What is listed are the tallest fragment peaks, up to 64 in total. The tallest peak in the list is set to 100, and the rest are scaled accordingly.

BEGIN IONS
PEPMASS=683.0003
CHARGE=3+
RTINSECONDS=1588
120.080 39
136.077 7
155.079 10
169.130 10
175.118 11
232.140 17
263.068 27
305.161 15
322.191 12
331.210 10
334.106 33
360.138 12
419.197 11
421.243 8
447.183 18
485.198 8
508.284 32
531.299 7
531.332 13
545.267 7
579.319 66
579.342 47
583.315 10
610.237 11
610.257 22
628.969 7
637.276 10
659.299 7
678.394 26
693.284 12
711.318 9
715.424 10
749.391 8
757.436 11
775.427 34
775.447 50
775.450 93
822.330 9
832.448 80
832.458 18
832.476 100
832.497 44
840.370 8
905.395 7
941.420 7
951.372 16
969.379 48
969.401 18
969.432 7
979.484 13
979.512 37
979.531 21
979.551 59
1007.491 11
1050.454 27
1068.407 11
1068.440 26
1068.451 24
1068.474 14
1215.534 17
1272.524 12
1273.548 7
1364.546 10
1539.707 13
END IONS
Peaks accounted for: 175.118 y1 +R | 322.191 y2 +F | 508.284 y4 +SV | 579.319 y5 +A | 678.394 y6 +V | 775.447 y7 +P | 832.476 y8 +G | 979.531 y9 +F | 263.068 b2 +DM[Oxidation] | 334.106 b3 +A | 447.183 b4 +L | 610.257 b5 +Y | 969.379 b8 +TEE | 1068.451 b9 +V | 1215.534 b10 +F | 1272.524 b11 +G | 1539.707 b14 +PVA | 305.161 y2-NH3 | 757.436 y7-H2O | 531.299 y10-NH3++ | 693.284 b6-H2O | 822.330 b7-H2O | 951.372 b8-H2O | 1050.454 b9-H2O | 419.197 a4 | 360.138 int TEE | 120.080 Imm-F | 136.077 Imm-Y
Suggested sequence: DM[Oxidation]ALYTEEVFGPVASVFR (0.99)
Formula: C93H139N21O29S; Error: +1.1 ppm; Bonds covered: 13 of 17; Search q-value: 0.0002; Precursor neutral mass: 2045.979 Da

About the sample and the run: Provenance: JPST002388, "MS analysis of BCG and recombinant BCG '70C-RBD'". The sample: organism: Mycobacterium bovis BCG; medium: Sauton medium; extract: SDS-PAGE gel band, in-gel trypsin digest. Proteins were cut into peptides with trypsin. The mass spectrometer used for acquisition was TripleTOF 5600.